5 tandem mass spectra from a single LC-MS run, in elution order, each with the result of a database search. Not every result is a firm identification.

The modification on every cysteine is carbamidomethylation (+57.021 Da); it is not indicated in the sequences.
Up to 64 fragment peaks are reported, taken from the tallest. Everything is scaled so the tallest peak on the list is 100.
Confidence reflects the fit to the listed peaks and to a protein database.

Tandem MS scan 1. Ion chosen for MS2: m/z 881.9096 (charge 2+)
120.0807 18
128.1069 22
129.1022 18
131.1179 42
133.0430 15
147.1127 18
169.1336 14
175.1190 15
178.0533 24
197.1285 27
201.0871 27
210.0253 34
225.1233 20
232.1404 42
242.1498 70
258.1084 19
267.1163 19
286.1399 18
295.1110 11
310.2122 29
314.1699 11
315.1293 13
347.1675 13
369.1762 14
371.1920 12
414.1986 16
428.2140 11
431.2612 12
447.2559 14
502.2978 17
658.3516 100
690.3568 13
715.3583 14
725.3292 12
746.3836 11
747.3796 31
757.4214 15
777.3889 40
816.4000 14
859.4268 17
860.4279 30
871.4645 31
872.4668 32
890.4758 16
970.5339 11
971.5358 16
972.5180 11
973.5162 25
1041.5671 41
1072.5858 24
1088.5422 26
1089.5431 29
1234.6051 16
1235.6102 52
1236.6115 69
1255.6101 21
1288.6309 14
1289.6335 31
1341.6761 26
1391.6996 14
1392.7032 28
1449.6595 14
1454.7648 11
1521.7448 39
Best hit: unknown
Measured neutral mass: 1761.805 Da

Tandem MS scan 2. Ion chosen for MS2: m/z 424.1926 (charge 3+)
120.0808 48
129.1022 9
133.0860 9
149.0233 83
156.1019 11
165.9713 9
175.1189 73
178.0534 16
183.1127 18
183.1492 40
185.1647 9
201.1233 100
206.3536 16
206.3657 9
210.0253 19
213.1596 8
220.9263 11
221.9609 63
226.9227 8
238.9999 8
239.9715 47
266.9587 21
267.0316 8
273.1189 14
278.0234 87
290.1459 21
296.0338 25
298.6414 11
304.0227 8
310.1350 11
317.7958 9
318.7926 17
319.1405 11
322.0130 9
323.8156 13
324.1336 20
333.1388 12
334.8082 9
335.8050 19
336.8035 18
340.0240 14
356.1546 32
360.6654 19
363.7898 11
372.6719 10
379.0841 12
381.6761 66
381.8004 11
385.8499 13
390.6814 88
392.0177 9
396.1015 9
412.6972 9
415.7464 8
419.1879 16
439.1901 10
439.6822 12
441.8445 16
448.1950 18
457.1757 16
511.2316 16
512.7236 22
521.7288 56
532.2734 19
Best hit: DLFDPIIEDR plus a calcium ion in place of two protons (+37.947 Da), site not determined
Chance of being right: 0.90
Measured neutral mass: 1269.556 Da
Peak assignments: 120.0808 Imm-F; 175.1189 y1; 201.1233 a2; 273.1189 y2-NH3; 290.1459 y2; 385.8499 y9 3+; 419.1879 y3; 439.1901 y7-H2O 2+; 439.6822 y7-NH3 2+; 448.1950 y7 2+; 512.7236 y8-H2O 2+; 521.7288 y8 2+; 532.2734 y4

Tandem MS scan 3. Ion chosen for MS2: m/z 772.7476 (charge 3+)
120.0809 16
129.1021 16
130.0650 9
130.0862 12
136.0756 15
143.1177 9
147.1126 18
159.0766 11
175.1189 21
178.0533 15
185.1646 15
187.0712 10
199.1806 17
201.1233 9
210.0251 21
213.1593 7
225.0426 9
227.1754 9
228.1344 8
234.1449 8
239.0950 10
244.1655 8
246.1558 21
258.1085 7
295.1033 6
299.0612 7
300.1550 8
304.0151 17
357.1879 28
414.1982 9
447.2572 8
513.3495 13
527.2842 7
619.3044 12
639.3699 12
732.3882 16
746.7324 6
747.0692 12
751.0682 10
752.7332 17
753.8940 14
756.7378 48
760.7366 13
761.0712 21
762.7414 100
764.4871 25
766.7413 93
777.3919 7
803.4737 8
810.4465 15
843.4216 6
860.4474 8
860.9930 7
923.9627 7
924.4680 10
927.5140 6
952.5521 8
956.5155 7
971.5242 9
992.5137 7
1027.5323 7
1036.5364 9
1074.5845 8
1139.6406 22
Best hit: LLSRPQDVLEGVVLSPSLEAR + a calcium ion in place of two protons (+37.947 Da) (site open)
Chance of being right: 0.35
Competing matches: another sequence or form, 0.65
Measured neutral mass: 2315.221 Da
Peak assignments: 175.1189 y1; 199.1806 a2; 227.1754 b2; 246.1558 y2; 357.1879 y3-H2O; 753.8940 y14 2+; 766.7413 precursor-H2O 3+; 810.4465 b7; 923.9627 y17 2+; 924.4680 y17 2+ M+1; 971.5242 b18 2+; 1027.5323 b19-NH3 2+

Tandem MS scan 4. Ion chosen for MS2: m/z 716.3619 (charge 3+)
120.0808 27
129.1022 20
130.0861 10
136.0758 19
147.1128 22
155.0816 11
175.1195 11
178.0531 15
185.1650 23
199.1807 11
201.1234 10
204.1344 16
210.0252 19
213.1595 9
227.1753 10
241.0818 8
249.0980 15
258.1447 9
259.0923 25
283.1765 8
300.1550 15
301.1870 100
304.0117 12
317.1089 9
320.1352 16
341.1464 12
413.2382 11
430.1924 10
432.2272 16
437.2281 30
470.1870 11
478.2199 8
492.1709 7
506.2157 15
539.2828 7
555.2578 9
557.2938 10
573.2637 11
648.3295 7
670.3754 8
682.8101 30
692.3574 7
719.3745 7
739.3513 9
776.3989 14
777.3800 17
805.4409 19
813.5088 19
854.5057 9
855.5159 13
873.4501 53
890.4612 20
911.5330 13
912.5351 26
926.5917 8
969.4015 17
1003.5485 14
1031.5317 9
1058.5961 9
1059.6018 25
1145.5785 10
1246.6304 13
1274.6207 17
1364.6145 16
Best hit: SGLGELILPENEPGSSIMPGK, carrying a sodium ion in place of a proton (+21.982 Da) at an undetermined site
Chance of being right: 0.90
Measured neutral mass: 2146.064 Da
Peak assignments: 129.1022 y1-H2O; 130.0861 y1-NH3; 147.1128 y1; 204.1344 y2; 258.1447 b3; 283.1765 y3-H2O; 300.1550 internal-LGE; 301.1870 y3; 341.1464 internal-NEP; 413.2382 internal-LGEL; 432.2272 y4; 437.2281 y9 2+; 492.1709 internal-PE(+21.98)NE; 539.2828 b6-H2O; 557.2938 b6; 670.3754 b7; 682.8101 y13 2+; 719.3745 y7; 739.3513 y14 2+; 776.3989 y8; 873.4501 y9; 1003.5485 a10; 1031.5317 b10; 1145.5785 b11; 1246.6304 a12; 1274.6207 b12; 1364.6145 y13

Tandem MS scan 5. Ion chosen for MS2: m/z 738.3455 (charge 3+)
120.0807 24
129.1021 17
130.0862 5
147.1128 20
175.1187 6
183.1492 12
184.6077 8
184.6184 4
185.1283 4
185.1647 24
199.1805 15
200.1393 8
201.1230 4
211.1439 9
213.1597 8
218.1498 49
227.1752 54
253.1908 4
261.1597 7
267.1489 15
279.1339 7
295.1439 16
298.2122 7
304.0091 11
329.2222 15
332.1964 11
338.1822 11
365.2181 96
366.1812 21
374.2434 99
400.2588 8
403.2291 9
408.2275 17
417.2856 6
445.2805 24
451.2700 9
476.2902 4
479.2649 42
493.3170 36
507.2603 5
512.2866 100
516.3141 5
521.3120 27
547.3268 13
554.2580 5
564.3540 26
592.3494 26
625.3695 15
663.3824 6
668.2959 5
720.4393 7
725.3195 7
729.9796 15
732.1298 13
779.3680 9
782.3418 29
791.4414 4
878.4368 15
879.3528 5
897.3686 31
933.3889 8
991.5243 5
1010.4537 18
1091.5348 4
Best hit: LVPLLDTGDIIIDGGNSEYR and an iron(III) ion in place of three protons (+52.911 Da), position not fixed by the fragments
Chance of being right: 0.40
Competing matches: another sequence or form, 0.60
Measured neutral mass: 2212.015 Da
Peak assignments: 175.1187 y1; 185.1647 a2; 213.1597 b2; 338.1822 y2; 554.2580 y4; 668.2959 y5; 725.3195 y6; 782.3418 y7; 879.3528 y8-H2O; 897.3686 y8; 1010.4537 y9

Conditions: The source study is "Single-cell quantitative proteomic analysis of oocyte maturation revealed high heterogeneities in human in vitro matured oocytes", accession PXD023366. In terms of species, the sample is from Homo sapiens. Recorded for this sample: material: oocyte (single cell); time: metaphase II; treatment: in vitro maturation. Peptides were produced with trypsin as the protease. Recorded with HCD fragmentation (instrument: Q Exactive HF).